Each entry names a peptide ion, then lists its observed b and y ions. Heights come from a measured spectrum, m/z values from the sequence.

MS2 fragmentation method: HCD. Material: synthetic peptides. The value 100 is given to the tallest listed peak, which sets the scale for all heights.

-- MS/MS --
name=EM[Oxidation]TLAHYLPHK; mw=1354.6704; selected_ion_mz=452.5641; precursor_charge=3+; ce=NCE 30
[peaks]
1. 147.113   67 [y1]
2. 284.172   24 [y2]
3. 381.224   76 [y3]
4. 397.719   61 [y6 2+]
5. 433.238   86 [y7 2+]
6. 489.780   64 [y8 2+]
7. 494.309   22 [y4]
8. 540.303   100 [y9 2+]
9. 605.290   13 [b10 2+]
10. 613.821   15 [y10 2+]
11. 657.372   46 [y5]
12. 794.431   19 [y6]
13. 865.468   23 [y7]

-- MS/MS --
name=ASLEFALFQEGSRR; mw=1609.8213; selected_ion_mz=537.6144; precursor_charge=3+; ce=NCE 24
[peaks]
1. 159.076   11 [b2]
2. 175.119   1 [y1]
3. 272.160   2 [b3]
4. 401.203   5 [b4]
5. 440.225   8 [y7 2+]
6. 496.767   9 [y8 2+]
7. 532.286   28 [y9 2+]
8. 605.820   96 [y10 2+]
9. 670.341   100 [y11 2+]
10. 726.883   64 [y12 2+]
11. 770.399   27 [y13 2+]

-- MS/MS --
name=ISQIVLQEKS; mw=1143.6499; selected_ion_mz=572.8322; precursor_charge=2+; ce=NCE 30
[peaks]
1. 106.050   5 [y1]
2. 201.123   36 [b2]
3. 234.145   26 [y2]
4. 329.182   63 [b3]
5. 352.203   4 [y6 2+]
6. 363.187   24 [y3]
7. 442.266   28 [b4]
8. 472.774   9 [y8 2+]
9. 491.246   35 [y4]
10. 516.290   5 [y9 2+]
11. 520.311   4 [b9 2+]
12. 541.334   22 [b5]
13. 604.330   74 [y5]
14. 654.419   3 [b6]
15. 703.398   100 [y6]
16. 816.483   74 [y7]
17. 911.520   1 [b8]
18. 944.541   30 [y8]
19. 1031.573   64 [y9]

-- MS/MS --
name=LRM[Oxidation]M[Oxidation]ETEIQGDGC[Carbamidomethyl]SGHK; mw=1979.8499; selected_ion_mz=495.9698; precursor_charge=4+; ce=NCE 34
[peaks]
1. 147.113   50 [y1]
2. 209.118   16 [b3 2+]
3. 270.192   17 [b2]
4. 282.635   14 [b4 2+]
5. 284.172   20 [y2]
6. 294.632   7 [y5 2+]
7. 323.142   36 [y6 2+]
8. 341.193   20 [y3]
9. 347.157   17 [b5 2+]
10. 380.656   17 [y7 2+]
11. 397.680   23 [b6 2+]
12. 409.167   16 [y8 2+]
13. 417.228   12 [b3]
14. 428.225   52 [y4]
15. 462.202   16 [b7 2+]
16. 473.196   14 [y9 2+]
17. 518.744   9 [b8 2+]
18. 529.738   17 [y10 2+]
19. 564.263   20 [b4]
20. 588.256   22 [y5]
21. 645.277   62 [y6]
22. 693.306   27 [b5]
23. 760.304   27 [y7]
24. 794.354   22 [b6]
25. 817.326   100 [y8]
26. 923.396   49 [b7]
27. 945.384   11 [y9]

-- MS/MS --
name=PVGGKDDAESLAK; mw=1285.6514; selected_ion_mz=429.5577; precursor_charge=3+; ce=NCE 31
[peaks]
1. 147.113   37 [y1]
2. 197.128   19 [b2]
3. 218.150   34 [y2]
4. 220.137   1 [b5 2+]
5. 254.150   2 [b3]
6. 277.650   5 [b6 2+]
7. 311.171   3 [b4]
8. 331.234   7 [y3]
9. 335.164   7 [b7 2+]
10. 370.682   2 [b8 2+]
11. 418.266   22 [y4]
12. 435.204   3 [b9 2+]
13. 439.266   1 [b5]
14. 478.720   10 [b10 2+]
15. 488.751   14 [y9 2+]
16. 517.262   15 [y10 2+]
17. 535.262   1 [b11 2+]
18. 545.772   100 [y11 2+]
19. 547.309   15 [y5]
20. 554.293   8 [b6]
21. 595.307   54 [y12 2+]
22. 618.346   20 [y6]
23. 669.320   2 [b7]
24. 733.373   16 [y7]
25. 740.357   2 [b8]
26. 848.400   31 [y8]
27. 869.400   3 [b9]
28. 956.432   6 [b10]
29. 976.495   1 [y9]
30. 1033.516   1 [y10]
31. 1069.516   1 [b11]
32. 1090.537   3 [y11]

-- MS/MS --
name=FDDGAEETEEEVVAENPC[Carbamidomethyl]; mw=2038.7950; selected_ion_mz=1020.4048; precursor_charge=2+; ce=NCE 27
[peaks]
1. 179.048   12 [y1]
2. 276.101   100 [y2]
3. 390.144   14 [y3]
4. 590.224   5 [y5]
5. 635.231   3 [b6]
6. 689.292   4 [y6]
7. 764.273   4 [b7]
8. 788.361   3 [y7]
9. 1123.406   3 [b10]
10. 1252.449   5 [b11]
11. 1351.517   4 [b12]

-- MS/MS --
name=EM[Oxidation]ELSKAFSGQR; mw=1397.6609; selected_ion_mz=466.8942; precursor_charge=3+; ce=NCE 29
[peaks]
1. 175.119   64 [y1]
2. 277.085   14 [b2]
3. 360.199   31 [y3]
4. 397.219   26 [y7 2+]
5. 403.192   10 [b7 2+]
6. 440.735   73 [y8 2+]
7. 447.231   100 [y4]
8. 497.277   51 [y9 2+]
9. 561.799   97 [y10 2+]
10. 594.299   67 [y5]
11. 635.316   26 [y11 2+]
12. 665.337   47 [y6]

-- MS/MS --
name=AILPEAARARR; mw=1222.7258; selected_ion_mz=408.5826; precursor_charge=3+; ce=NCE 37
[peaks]
1. 175.119   88 [y1]
2. 185.128   51 [b2]
3. 298.213   1 [b3]
4. 315.201   2 [y5 2+]
5. 331.220   1 [y2]
6. 350.720   22 [y6 2+]
7. 402.257   5 [y3]
8. 415.241   22 [y7 2+]
9. 463.768   100 [y8 2+]
10. 520.310   45 [y9 2+]
11. 524.308   2 [b5]
12. 576.852   3 [y10 2+]
13. 595.345   4 [b6]
14. 666.382   10 [b7]
15. 829.475   1 [y7]

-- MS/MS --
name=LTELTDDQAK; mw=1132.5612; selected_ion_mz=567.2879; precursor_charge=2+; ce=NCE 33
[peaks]
1. 147.113   80 [y1]
2. 215.139   68 [b2]
3. 218.150   83 [y2]
4. 339.159   5 [y6 2+]
5. 344.182   18 [b3]
6. 346.208   23 [y3]
7. 461.235   30 [y4]
8. 510.746   4 [y9 2+]
9. 576.262   39 [y5]
10. 677.310   100 [y6]
11. 790.394   69 [y7]
12. 919.437   83 [y8]
13. 1020.484   37 [y9]

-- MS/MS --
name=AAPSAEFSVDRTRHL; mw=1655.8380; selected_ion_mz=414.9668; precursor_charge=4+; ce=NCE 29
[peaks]
1. 132.102   6 [y1]
2. 143.081   22 [b2]
3. 228.142   1 [y5 3+]
4. 240.134   1 [b3]
5. 269.161   6 [y2]
6. 299.507   1 [y7 3+]
7. 327.166   3 [b4]
8. 328.518   6 [y8 3+]
9. 341.709   18 [y5 2+]
10. 377.540   3 [y9 3+]
11. 398.203   3 [b5]
12. 399.222   15 [y6 2+]
13. 425.262   1 [y3]
14. 448.757   39 [y7 2+]
15. 492.273   100 [y8 2+]
16. 505.595   36 [y13 3+]
17. 509.255   5 [b14 3+]
18. 526.310   2 [y4]
19. 527.246   3 [b6]
20. 565.807   52 [y9 2+]
21. 630.328   21 [y10 2+]
22. 665.847   40 [y11 2+]
23. 682.411   2 [y5]
24. 709.363   93 [y12 2+]
25. 757.889   1 [y13 2+]